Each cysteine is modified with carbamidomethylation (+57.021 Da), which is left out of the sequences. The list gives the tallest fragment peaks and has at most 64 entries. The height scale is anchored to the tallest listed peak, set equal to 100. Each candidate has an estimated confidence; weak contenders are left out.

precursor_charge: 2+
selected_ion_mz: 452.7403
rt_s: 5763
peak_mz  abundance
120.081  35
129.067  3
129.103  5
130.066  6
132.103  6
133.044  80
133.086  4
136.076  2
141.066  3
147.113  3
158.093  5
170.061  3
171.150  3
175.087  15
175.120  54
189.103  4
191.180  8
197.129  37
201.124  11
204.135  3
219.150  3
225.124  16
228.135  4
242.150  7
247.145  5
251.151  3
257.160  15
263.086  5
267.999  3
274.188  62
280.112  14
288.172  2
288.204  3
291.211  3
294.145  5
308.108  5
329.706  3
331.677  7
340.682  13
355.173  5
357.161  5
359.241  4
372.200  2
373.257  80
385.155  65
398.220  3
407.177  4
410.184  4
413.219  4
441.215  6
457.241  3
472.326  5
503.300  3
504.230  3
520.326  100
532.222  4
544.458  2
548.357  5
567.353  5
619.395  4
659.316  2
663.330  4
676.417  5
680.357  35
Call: [-17.0265]-QLCFVVR
Confidence: 99%
Other possibilities: nothing close
PTMs: cyclisation to pyroglutamate on the N-terminus | Chemical formula: C41H65N11O10S | Calculated monoisotopic mass: 903.4637 Da | Cleavages seen: 5 of 6 | Protein: Interleukin-13 receptor subunit alpha-2 (IL13RA2, Q14627) | Species: Homo sapiens
Assignments: F immonium 120.081, C(cam) immonium 133.044, y1-NH3 158.093, y1 175.120, a2 197.129, internal FV-CO 219.150, b2 225.124, internal FV 247.145, y2-NH3 257.160, y2 274.188, internal CF-CO 280.112, internal CF 308.108, y5++ 340.682, a3 357.161, y3 373.257, b3 385.155, internal CFV 407.177, y4-NH3 503.300, a4 504.230, y4 520.326, b4 532.222, y5-NH3 663.330, y5 680.357

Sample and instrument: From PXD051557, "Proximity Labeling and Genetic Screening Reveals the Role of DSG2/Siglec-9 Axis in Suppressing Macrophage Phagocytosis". Organism of origin: Homo sapiens. The sample: strain: A375 melanoma cell line; material: cells; extract: streptavidin enrichment of biotinylated proteins. The protein sample was treated with trypsin for digestion. The peptide ions were fragmented by HCD; the mass spectrometer was Q Exactive.